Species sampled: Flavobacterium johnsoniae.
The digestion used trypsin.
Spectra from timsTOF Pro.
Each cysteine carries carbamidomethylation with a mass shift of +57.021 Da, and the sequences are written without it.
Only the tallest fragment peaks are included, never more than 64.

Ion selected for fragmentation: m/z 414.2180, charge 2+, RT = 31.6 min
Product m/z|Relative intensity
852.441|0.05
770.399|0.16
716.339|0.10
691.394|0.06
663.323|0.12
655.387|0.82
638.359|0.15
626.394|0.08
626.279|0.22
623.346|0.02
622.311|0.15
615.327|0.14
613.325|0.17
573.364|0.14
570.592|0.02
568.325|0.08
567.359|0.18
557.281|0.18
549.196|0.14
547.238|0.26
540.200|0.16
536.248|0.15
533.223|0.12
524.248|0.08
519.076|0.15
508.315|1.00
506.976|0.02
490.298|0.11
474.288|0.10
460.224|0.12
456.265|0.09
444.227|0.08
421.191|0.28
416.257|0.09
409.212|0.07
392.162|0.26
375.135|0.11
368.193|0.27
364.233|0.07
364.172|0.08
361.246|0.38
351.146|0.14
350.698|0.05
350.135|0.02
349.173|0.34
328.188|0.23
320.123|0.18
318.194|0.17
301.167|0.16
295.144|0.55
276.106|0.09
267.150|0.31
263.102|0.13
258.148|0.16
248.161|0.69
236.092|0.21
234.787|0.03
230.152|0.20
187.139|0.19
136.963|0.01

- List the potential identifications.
  GDFFITK - firm, 99%

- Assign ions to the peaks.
  248.161: y_2
361.246: y_3
508.315: y_4
655.387: y_5
328.188: y_5++
770.399: y_6
320.123: b_3
230.152: y_2-H2O
490.298: y_4-H2O
638.359: y_5-NH3
663.323: b_6-H2O

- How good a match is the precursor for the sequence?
  The computed m/z is 414.2185; the error is therefore -1.3 ppm.

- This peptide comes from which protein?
  SWIM zinc finger (SAMN05444388_102265, A0A1M5IV19), residues 206 to 212 (shared; other genes: 1).